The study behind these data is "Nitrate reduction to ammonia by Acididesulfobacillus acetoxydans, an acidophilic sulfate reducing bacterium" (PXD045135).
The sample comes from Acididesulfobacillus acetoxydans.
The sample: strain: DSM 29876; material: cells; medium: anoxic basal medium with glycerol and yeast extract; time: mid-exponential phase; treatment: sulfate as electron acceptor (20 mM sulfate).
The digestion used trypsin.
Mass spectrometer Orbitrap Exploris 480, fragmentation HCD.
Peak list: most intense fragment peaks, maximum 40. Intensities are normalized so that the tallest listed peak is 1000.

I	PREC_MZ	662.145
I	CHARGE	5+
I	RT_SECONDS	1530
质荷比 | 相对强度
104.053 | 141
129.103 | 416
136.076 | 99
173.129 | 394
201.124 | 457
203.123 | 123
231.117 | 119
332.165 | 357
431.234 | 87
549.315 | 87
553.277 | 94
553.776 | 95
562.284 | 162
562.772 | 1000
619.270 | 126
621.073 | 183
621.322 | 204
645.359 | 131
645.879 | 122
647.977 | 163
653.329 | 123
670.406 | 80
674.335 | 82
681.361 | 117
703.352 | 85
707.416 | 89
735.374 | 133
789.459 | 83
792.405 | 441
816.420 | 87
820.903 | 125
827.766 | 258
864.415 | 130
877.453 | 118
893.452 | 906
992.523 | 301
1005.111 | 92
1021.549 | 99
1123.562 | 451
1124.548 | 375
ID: GVEANEILPPNMPGYKANPAGYSYDLAKAKK (prob. 60%); or something unlisted (prob. 40%)
What each peak is:
104.05  imm. M
129.10  a2
136.08  imm. Y
681.36  y19+++
827.77  y23+++
1021.55  y19++